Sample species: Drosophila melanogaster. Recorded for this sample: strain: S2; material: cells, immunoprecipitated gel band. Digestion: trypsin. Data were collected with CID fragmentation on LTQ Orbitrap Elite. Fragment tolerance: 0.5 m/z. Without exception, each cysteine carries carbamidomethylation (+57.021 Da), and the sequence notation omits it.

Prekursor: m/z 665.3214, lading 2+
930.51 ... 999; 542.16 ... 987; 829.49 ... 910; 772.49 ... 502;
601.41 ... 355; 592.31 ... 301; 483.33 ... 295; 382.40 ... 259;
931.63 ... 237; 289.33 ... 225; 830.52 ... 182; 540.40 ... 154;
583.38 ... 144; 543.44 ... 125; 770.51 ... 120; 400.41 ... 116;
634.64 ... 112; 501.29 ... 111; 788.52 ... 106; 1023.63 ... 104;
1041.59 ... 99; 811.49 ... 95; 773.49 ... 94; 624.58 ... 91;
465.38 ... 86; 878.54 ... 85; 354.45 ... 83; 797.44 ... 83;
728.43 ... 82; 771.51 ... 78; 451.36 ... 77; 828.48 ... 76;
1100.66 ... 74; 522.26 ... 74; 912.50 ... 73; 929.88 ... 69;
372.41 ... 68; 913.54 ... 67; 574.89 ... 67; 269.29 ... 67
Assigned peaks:
- y3 +GGR, 289.33
- y6 +GPV, 542.16
- y8 +N[Deamidated]D, 772.49
- y9 +G, 829.49
- y10 +T, 930.51
- y11^2 +L, 522.26
- y12 +G, 1100.66
- y13^2 +T, 601.41
- b5, 400.41
- b6 +T, 501.29
- b9 +GN[Deamidated]D, 788.52
- b12 +GPV, 1041.59
- y9-H2O, 811.49
- y10-H2O, 912.50
- b4-H2O, 269.29
- b5-H2O, 382.40
- b6-H2O, 483.33
- b7-H2O, 540.40
- b9-H2O, 770.51
- b10-NH3, 828.48
- b12-H2O, 1023.63
- a5, 372.41
- y8 13C, 773.49
- y9 13C, 830.52
- y10 13C, 931.63
Call: GATGLTGN[Deamidated]DGPVGGR, probability 95%
Modified residues: deamidation on N8
Chemical formula: C53H88N18O22
Calculated mass: 1328.6321 Da
Bond coverage: 8 of 14